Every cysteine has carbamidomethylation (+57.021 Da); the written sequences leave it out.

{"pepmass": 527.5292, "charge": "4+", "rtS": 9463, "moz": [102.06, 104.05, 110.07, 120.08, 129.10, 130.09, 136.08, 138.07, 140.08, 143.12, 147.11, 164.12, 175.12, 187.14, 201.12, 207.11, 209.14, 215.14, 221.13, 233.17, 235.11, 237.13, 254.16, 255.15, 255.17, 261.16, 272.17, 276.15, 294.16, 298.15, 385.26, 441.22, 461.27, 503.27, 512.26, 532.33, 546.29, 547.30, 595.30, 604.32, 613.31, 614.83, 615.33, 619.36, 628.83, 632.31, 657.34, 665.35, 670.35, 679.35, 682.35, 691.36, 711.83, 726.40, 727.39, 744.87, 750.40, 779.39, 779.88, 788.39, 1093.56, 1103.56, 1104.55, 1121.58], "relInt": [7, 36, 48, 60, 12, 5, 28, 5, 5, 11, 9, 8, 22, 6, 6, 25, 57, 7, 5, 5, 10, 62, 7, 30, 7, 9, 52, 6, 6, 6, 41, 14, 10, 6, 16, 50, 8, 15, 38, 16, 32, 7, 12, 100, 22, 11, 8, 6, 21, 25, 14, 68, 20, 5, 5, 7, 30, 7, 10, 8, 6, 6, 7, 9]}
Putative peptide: HVGFATIPRNYTMSFLPR
Confidence: firm
Mods: none
Monoisotopic mass: 2106.0833 Da
Precursor mass error: +2.1 ppm
Bonds covered: 15 of 17
Residues whose order the peaks leave open: P8-N10
Identified fragments: imm(M) 104.05 | imm(H) 110.07 | imm(F) 120.08 | imm(Y) 136.08 | y1 175.12 | int. TI-CO 187.14 | int. SF-CO 207.11 | a2 209.14 | int. TI 215.14 | int. SF 235.11 | b2 237.13 | y2-H2O 254.16 | y2-NH3 255.15 | y2 272.17 | b3-H2O 276.15 | b3 294.16 | b6-H2O++ 298.15 | y3 385.26 | b4 441.22 | b5 512.26 | y4 532.33 | b10++ 547.30 | b6-H2O 595.30 | b6 613.31 | y5 619.36 | b11++ 628.83 | int. PRNYT 632.31 | y17+++ 657.34 | b12-H2O++ 670.35 | b12++ 679.35 | y11-H2O++ 682.35 | y11++ 691.36 | b7 726.40 | b13++ 744.87 | y6 750.40 | b14-H2O++ 779.39 | b14-NH3++ 779.88 | b14++ 788.39

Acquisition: The sample was prepared from Homo sapiens. Sample conditions: method: Q Exactive, LC-MS/MS. For digestion, trypsin was used. The spectra were recorded with HCD fragmentation.